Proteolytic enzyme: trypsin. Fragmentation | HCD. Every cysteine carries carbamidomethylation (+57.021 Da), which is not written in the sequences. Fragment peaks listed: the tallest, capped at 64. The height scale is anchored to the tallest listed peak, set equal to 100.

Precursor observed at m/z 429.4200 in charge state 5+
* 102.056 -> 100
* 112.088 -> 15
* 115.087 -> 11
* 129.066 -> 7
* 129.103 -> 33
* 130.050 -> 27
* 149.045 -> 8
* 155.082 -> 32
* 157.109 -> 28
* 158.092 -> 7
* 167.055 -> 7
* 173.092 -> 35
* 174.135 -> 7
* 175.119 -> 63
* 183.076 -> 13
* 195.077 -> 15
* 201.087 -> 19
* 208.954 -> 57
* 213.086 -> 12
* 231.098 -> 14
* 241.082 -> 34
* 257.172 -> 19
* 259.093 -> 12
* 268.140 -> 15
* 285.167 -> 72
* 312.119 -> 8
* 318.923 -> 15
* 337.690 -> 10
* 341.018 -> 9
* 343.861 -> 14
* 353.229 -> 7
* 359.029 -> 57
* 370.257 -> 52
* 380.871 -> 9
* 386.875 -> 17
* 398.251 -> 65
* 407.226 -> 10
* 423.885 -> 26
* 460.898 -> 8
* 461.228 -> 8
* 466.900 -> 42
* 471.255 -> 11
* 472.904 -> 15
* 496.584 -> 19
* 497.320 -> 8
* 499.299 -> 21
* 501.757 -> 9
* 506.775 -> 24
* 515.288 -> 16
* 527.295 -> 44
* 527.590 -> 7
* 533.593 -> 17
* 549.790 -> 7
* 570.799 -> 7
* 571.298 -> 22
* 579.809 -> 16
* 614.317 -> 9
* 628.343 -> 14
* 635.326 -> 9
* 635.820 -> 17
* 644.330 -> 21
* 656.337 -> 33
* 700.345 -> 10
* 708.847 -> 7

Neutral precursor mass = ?
Neutral mass: 2142.064 Da; formula: (m/z − 1.00728) × 5.

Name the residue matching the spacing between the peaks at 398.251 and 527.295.
The difference is 129.044, which corresponds to glutamate (E), residue mass 129.043.

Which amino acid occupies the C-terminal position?
Arginine (R).

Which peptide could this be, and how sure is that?
RQLEEAEEEAQRANASRR
Confidence in the match: high

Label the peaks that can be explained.
175.12 y1 +R | 337.69 y6^2 | 515.29 y9^2 +AQR | 343.86 y9^3 | 579.81 y10^2 +E | 386.88 y10^3 | 644.33 y11^2 +E | 708.85 y12^2 +E | 472.90 y12^3 | 496.58 y13^3 +A | 285.17 b2 +RQ | 398.25 b3 +L | 527.30 b4 +E | 656.34 b5 +E | 157.11 y1-18 | 158.09 y1-17 | 407.23 y7-17^2 | 471.26 y8-17^2 | 506.78 y9-17^2 | 570.80 y10-18^2 | 571.30 y10-17^2 | 635.33 y11-18^2 | 635.82 y11-17^2 | 700.35 y12-17^2 | 268.14 b2-17 | 257.17 a2 | 370.26 a3 | 499.30 a4 | 628.34 a5 | 173.09 internal EA-28 | 183.08 internal EA-18 | 201.09 internal EA | 231.10 internal EE-28 | 241.08 internal EE-18 | 259.09 internal EE | 102.06 imm E | 112.09 imm R-17

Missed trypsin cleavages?
The chain stayed uncut after R1, R12 and R17, which makes 3.

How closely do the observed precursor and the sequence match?
Computed m/z 429.4178, giving +5.1 ppm error.